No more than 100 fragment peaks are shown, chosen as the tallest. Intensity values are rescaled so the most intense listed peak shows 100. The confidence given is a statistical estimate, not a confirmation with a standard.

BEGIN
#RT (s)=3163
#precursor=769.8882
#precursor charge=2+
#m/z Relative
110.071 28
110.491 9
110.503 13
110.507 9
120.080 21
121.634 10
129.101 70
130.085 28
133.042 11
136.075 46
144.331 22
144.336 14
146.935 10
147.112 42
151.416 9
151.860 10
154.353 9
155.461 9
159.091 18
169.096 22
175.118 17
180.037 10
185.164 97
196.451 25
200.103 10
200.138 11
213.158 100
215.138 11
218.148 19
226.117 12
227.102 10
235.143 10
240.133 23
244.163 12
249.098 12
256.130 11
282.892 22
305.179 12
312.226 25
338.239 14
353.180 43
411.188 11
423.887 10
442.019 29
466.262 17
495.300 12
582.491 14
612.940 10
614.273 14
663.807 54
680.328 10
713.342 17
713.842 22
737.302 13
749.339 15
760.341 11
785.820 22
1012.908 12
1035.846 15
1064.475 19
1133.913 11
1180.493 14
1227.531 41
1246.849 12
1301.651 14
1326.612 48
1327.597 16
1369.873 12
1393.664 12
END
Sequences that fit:
1. IVVYSLDRSDEDK | almost certain
Modified residues: none
Calculated monoisotopic mass: 1537.7624 Da
Precursor mass error: -0.4 ppm
Bond coverage: 6 of 12
Protein match: Eukaryotic translation initiation factor 4 gamma 2 (EIF4G2, A0A671XJ53)
Location: 602-614
Precursor neutral mass: 1537.762 Da
Residues whose order the peaks leave open: S5-D7, R8-D12
Assigned peaks: 129.101 (y1-H2O), 130.085 (y1-NH3), 136.075 (imm. Y), 147.112 (y1), 185.164 (a2), 213.158 (b2), 312.226 (b3), 614.273 (y10++), 663.807 (y11++), 713.342 (y12++), 713.842 (y12++ iso1), 749.339 (y6), 1064.475 (y9), 1227.531 (y10), 1326.612 (y11)

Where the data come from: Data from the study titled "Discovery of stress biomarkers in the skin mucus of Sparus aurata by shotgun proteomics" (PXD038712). Sample origin: Sparus aurata. Experimental condition: material: skin mucus; treatment: repeated net-handling. The peptides come from proteins digested with trypsin. What were the spectra measured on? Q Exactive.